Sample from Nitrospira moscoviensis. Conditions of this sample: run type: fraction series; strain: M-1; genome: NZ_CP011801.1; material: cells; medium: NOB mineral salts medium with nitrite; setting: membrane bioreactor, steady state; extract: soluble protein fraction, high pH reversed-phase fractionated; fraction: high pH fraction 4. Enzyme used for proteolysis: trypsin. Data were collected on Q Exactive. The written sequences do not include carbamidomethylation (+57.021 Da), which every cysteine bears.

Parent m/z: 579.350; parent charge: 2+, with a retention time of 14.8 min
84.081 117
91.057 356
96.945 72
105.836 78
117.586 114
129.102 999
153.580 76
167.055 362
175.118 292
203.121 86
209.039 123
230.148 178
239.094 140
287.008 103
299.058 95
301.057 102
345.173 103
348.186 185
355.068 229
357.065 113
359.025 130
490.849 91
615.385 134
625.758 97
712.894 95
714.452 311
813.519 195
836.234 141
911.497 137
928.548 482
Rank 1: TKDVVQALKR, 0.99
Elemental formula: C50H92N16O15
Matched intensity: 32%
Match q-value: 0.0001
From protein: Putative Regulator protein, AsnC family (NITMOv2_2239, A0A0K2GCH1)
Residues: 16-25
Protein's organism: Nitrospira moscoviensis
Measured neutral mass: 1156.685 Da
Peak labels:
175.118,y1
615.385,y5
714.452,y6
813.519,y7
928.548,y8
230.148,b2
345.173,b3
84.081,immonium K-NH3